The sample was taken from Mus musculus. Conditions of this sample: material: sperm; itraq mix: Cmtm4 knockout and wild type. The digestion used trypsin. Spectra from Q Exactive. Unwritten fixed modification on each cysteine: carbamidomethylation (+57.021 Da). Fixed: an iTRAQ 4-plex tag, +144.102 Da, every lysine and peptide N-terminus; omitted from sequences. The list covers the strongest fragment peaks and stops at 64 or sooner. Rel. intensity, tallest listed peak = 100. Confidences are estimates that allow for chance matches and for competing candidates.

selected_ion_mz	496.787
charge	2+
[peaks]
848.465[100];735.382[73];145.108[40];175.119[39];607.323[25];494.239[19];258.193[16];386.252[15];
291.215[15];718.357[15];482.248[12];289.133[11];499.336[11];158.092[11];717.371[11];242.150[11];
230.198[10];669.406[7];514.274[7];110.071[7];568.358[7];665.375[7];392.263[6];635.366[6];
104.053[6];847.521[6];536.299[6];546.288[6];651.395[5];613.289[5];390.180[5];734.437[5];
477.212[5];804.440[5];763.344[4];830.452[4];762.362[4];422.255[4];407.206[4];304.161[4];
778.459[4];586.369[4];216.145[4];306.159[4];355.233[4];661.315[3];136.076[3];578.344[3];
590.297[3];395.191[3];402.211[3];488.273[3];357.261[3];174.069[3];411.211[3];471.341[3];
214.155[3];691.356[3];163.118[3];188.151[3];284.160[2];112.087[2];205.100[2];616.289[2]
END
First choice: IQLSTMR, confident, 99%
Calculated monoisotopic mass: 991.5606 Da; Matched intensity: 57%; Bonds covered: 6 of 6; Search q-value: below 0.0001; Order not shown by the fragments: none
Fragment ions:
  104.053 Imm-M
  112.087 Imm-R-NH3
  145.108 intact tag
  158.092 y1-NH3
  175.119 y1
  214.155 int. QL-CO
  230.198 a1
  242.150 int. QL
  258.193 b1
  289.133 y2-NH3
  306.159 y2
  386.252 b2
  390.180 y3-NH3
  407.206 y3
  471.341 a3
  477.212 y4-NH3
  488.273 p-NH3²⁺
  494.239 y4
  499.336 b3
  568.358 b4-H2O
  586.369 b4
  590.297 y5-NH3
  607.323 y5
  669.406 b5-H2O
  717.371 y6-H2O
  718.357 y6-NH3
  735.382 y6